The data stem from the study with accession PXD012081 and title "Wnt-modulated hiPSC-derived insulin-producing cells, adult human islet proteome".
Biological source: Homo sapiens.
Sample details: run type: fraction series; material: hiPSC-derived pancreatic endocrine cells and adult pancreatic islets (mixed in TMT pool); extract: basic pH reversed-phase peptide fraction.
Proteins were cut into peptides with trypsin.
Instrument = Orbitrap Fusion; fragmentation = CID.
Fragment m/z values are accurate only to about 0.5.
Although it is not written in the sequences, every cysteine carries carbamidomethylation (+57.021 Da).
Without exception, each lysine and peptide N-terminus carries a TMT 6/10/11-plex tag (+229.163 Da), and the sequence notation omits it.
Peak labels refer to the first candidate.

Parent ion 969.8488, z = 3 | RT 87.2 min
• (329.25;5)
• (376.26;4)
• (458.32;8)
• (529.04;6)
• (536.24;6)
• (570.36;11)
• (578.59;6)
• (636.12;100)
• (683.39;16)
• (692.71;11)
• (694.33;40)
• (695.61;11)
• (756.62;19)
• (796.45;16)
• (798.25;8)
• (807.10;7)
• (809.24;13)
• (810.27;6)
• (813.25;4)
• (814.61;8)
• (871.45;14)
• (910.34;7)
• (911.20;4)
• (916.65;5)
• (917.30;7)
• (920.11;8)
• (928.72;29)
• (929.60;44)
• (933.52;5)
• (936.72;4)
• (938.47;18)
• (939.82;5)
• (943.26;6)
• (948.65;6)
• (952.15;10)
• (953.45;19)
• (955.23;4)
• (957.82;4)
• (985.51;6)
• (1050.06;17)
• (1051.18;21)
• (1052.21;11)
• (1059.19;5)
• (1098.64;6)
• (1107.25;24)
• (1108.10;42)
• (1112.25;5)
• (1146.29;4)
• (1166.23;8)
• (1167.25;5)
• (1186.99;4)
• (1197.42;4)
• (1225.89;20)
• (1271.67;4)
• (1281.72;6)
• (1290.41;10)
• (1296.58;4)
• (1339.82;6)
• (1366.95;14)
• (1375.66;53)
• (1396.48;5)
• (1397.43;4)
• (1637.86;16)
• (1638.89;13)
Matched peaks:
329.25 → b1
376.26 → y1
458.32 → b2
529.04 → b6(2+)
536.24 → y2
578.59 → b7(2+)
636.12 → b8(2+)
692.71 → b9(2+)
694.33 → y4
756.62 → b10(2+)
807.10 → b11(2+)
809.24 → y5
810.27 → y5 iso1
871.45 → b12(2+)
920.11 → b13-18(2+)
938.47 → y6
985.51 → b14(2+)
1050.06 → b15(2+)
1098.64 → b16-18(2+)
1197.42 → y17(2+)
1225.89 → y18(2+)
1290.41 → y19(2+)
1396.48 → y10
1397.43 → y10 iso1
1637.86 → y12
1638.89 → y12 iso1
Proposed sequence: VEGPSKVDIQTEDLEDGTCK
Certainty: 0.99
Alternatives: n/a
Modifications: only the fixed ones | Elemental formula: C115[13C]12H210N27[15N]3O44S | Cleavages seen: 15 of 19 | Protein's organism: Homo sapiens | Observed mass: 2906.525 Da | Residues whose order the peaks leave open: P4-K6, D13-L14, G17-T18